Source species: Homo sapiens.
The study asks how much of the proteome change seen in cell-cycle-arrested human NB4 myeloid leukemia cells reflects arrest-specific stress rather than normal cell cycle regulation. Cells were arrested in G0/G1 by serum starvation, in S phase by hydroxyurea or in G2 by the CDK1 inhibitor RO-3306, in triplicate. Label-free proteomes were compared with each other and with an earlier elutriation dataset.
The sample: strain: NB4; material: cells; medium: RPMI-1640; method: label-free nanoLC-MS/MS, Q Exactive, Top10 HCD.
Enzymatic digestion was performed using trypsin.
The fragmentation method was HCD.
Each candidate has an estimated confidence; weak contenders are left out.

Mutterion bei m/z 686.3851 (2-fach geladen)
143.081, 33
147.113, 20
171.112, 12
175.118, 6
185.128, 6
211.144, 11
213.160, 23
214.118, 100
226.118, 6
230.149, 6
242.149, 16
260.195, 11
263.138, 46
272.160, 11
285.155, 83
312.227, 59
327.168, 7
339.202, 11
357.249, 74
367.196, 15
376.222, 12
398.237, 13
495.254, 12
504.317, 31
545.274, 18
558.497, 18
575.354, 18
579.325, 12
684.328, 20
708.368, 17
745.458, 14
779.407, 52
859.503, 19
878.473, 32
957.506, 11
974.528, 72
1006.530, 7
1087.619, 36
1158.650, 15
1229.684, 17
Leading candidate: [+43.0058]-VAAIDNGLAFPLK (very high)
Modified residues: carbamylation on the N-terminus; Order not shown by the fragments: none
Fragment assignments: {"y1": 147.113, "y2": 260.195, "y3": 357.249, "y4": 504.317, "y5": 575.354, "y7": 745.458, "y8": 859.503, "y9": 974.528, "y10": 1087.619, "y11": 1158.650, "y12": 1229.684, "b1": 143.081, "b2": 214.118, "b3": 285.155, "b4": 398.237, "b7": 684.328, "y9-NH3": 957.506, "b5-H2O": 495.254, "b8-H2O": 779.407, "int(GL)": 171.112, "int(AI)": 185.128, "int(PL)": 211.144, "int(GLA)": 242.149}